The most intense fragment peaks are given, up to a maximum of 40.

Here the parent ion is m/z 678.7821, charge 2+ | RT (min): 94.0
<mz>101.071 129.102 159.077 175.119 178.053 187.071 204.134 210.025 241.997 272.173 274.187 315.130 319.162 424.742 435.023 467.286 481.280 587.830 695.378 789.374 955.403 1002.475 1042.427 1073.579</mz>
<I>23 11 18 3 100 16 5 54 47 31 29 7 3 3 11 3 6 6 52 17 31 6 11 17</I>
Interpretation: DAQSPMC(cam)FTN(deam)GK
Certainty: strong, 85%
Mods: carbamidomethylation on C7 and deamidation on N10 | Monoisotopic mass: 1355.5486 Da | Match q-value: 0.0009 | Taxon: Pseudomonas putida
Ions assigned:
| m/z | ion |
|---|---|
| 101.071 | immonium Q |
| 129.102 | y1-H2O |
| 159.077 | a2 |
| 187.071 | b2 |
| 204.134 | y2 |
| 315.130 | b3 |
| 319.162 | y3 |
| 955.403 | y8 |
| 1042.427 | y9 |

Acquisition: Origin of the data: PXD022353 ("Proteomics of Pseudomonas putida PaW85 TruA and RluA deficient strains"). Sample: Pseudomonas putida KT2440. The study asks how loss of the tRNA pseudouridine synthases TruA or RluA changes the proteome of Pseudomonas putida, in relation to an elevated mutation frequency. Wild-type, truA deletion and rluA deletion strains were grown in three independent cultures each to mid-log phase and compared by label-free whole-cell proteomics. Recorded for this sample: strain: PaW85 (KT2440 isogenic); material: whole cells; genotype: rluA deletion; medium: M9 glucose + casamino acids; time: mid-log phase. Protein cleavage by trypsin. Mass spectrometer: LTQ Orbitrap XL.